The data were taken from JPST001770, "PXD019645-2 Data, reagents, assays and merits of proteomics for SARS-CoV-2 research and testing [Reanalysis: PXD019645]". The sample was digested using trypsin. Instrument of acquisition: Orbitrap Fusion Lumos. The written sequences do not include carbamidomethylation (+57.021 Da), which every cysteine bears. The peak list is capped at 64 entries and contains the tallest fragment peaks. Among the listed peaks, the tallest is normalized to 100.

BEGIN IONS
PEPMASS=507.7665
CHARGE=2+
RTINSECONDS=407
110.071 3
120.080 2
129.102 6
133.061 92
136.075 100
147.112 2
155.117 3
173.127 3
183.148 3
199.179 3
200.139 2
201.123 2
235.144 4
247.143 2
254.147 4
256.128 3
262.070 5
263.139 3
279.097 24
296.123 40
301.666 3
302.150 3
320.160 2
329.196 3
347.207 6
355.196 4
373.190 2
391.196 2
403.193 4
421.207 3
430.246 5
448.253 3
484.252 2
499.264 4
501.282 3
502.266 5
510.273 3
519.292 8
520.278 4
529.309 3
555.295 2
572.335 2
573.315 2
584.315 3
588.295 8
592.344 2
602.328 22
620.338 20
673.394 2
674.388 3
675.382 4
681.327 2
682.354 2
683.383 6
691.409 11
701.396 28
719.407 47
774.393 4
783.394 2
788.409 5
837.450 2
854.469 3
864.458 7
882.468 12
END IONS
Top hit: KAFTATVYN
Certainty: very high, 99%
Elemental formula: C47H71N11O14
Matched intensity: 81%
Bond coverage: 7 of 8
Observed mass: 1013.518 Da
Peak assignments: 136.075 imm. Y; 133.061 y1; 719.407 b7; 296.123 y2; 701.396 b7-H2O; 279.097 y2-NH3; 602.328 b6-H2O; 620.338 b6; 882.468 b8; 691.409 a7; 519.292 b5; 864.458 b8-H2O; 347.207 b3; 502.266 b5-NH3; 430.246 b4-H2O; 235.144 VY-CO internal; 263.139 VY internal; 854.469 a8; 329.196 b3-H2O; 501.282 b5-H2O; 448.253 b4; 421.207 FTAT internal; 301.666 b6-H2O++; 302.150 AFT-H2O internal; 173.127 TV-CO internal; 320.160 AFT internal; 201.123 TV internal; 592.344 a6; 120.080 imm. F; 200.139 b2; 391.196 AFTA internal